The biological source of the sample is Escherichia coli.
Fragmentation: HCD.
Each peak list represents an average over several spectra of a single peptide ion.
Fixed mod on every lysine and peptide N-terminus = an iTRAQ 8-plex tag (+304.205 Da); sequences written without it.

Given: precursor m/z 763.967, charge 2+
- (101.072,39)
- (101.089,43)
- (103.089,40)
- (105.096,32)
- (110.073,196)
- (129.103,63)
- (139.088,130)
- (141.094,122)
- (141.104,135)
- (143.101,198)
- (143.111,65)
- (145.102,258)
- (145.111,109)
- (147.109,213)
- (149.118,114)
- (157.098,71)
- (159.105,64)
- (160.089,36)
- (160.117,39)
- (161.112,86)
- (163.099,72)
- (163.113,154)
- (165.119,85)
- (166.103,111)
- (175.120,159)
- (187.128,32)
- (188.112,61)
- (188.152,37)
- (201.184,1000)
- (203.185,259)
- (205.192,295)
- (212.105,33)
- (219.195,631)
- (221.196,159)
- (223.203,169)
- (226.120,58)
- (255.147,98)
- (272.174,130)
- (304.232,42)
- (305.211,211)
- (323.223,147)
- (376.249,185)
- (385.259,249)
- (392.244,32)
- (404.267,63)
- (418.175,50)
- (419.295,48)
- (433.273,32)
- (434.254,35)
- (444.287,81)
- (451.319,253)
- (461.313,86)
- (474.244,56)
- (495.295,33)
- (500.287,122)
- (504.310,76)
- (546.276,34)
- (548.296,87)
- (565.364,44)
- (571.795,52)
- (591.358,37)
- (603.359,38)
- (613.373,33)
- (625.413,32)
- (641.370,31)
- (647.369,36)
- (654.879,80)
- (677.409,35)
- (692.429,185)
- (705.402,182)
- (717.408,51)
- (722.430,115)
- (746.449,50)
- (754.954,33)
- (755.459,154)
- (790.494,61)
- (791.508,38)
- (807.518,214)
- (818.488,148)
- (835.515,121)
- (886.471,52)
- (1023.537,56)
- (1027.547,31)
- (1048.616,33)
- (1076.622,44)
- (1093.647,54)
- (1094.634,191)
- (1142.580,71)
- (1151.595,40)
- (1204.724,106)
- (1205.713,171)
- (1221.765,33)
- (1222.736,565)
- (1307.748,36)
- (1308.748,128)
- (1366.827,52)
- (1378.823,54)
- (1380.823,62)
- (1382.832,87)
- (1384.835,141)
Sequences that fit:
  RFNIPGSK - fairly confident
Mods: only the fixed ones | Calculated monoisotopic mass: 1525.9190 Da | Explained intensity: 16% | Cleavages seen: 5 of 7 | Species: Escherichia coli
Ions assigned:
305.211,intact tag
451.319,y1
461.313,b1
495.295,b6^2
591.358,b2-NH3
692.429,y4
705.402,b3-NH3
722.430,b3
755.459,prec-NH3^2
807.518,a4
818.488,b4-NH3
835.515,b4
1048.616,y7-H2O
1076.622,b7